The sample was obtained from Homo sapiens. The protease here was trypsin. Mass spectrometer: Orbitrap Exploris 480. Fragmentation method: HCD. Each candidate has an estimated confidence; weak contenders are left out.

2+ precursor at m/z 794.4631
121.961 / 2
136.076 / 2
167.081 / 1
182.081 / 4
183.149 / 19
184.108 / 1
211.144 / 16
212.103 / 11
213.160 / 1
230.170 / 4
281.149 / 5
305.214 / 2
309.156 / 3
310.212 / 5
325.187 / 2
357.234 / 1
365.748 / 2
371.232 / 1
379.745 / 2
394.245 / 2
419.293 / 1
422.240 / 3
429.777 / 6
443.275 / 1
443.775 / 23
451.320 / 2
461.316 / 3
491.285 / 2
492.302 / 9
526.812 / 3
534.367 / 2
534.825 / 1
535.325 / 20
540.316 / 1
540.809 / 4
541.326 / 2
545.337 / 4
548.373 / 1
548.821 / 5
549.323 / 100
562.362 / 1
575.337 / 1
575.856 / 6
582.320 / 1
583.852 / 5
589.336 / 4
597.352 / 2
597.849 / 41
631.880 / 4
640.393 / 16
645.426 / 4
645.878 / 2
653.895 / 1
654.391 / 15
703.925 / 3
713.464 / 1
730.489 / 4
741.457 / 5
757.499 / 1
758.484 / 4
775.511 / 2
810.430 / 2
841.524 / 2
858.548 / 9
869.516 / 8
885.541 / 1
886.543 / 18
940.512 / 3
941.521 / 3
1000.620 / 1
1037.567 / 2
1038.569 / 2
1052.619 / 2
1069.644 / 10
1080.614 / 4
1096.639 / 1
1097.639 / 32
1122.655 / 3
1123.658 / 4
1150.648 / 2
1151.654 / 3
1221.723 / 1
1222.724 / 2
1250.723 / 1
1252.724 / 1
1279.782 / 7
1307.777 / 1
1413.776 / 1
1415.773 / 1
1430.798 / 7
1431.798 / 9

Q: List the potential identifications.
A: [TMTpro]-RTPVQPNPIVY - secure, 99%

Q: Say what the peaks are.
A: {"136.076": "immonium Y", "182.081": "y1", "183.149": "PI-CO internal", "184.108": "PN-CO internal", "211.144": "PI internal", "212.103": "PN internal", "213.160": "IV internal", "281.149": "y2", "305.214": "cleaved tag", "309.156": "PNP internal", "310.212": "PIV internal", "325.187": "PVQ internal", "422.240": "PVQP internal", "443.775": "b5++", "461.316": "b1", "491.285": "y4", "492.302": "b6++", "534.367": "a2", "540.316": "b7-H2O++", "540.809": "b7-NH3++", "545.337": "b2-NH3", "549.323": "b7++", "562.362": "b2", "589.336": "b8-NH3++", "597.849": "b8++", "645.878": "b9-NH3++", "654.391": "b9++", "703.925": "b10++", "730.489": "a4", "741.457": "b4-NH3", "758.484": "b4", "858.548": "a5", "869.516": "b5-NH3", "886.543": "b5", "1069.644": "a7", "1080.614": "b7-NH3", "1097.639": "b7", "1279.782": "a9", "1307.777": "b9"}

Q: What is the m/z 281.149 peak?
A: You are looking at y2 at m/z 281.149, which corresponds to the last 2 residues (VY), charge 1+.